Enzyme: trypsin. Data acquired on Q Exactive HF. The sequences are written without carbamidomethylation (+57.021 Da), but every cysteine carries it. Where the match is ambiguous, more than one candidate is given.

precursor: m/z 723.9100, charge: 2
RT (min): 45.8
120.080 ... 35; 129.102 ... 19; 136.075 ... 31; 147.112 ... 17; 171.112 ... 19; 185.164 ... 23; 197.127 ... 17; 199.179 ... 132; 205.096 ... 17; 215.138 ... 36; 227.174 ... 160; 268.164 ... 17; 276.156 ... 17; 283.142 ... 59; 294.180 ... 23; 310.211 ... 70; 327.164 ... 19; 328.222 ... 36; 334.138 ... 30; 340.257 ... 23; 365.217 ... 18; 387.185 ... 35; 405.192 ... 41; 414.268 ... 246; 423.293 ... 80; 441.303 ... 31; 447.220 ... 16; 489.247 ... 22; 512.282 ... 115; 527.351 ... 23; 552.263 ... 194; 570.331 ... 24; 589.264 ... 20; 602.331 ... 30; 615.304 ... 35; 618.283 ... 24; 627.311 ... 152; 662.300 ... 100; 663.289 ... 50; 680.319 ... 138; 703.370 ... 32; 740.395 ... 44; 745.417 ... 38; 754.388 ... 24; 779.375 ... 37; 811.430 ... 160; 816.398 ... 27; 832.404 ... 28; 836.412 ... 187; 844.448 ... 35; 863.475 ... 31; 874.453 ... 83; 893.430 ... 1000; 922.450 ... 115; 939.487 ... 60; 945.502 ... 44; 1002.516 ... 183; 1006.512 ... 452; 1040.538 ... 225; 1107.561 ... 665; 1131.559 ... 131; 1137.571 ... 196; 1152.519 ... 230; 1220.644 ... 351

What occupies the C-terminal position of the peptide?
Lysine, written K.

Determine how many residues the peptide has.
It contains 13 residues.

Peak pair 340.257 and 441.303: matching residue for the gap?
The gap is 101.046, which matches threonine (T), residue mass 101.048.

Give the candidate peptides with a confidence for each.
LLLTLGGVQFEEK (prob. 0.99)

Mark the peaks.
120.080 (Imm-F) | 129.102 (y1-H2O+) | 147.112 (y1+) | 171.112 (internal-LG) | 197.127 (internal-LT-H2O) | 199.179 (a2+) | 215.138 (internal-LT) | 227.174 (b2+) | 276.156 (y2+) | 310.211 (internal-LLT-H2O) | 328.222 (internal-LLT) | 340.257 (b3+) | 387.185 (y3-H2O+) | 405.192 (y3+) | 423.293 (b4-H2O+) | 441.303 (b4+) | 447.220 (y8++) | 552.263 (y4+) | 663.289 (y5-NH3+) | 680.319 (y5+) | 836.412 (y7+) | 893.430 (y8+) | 1006.512 (y9+) | 1107.561 (y10+) | 1220.644 (y11+)

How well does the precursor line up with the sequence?
A theoretical m/z of 723.9138 puts the error at -5.2 ppm.

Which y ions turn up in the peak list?
y1, y2, y3, y4, y5, y7, y8, y9, y10 and y11.

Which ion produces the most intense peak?
mz=893.430; ion=y8+; description=the last 8 residues (GGVQFEEK), charge 1+

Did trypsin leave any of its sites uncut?
None were missed.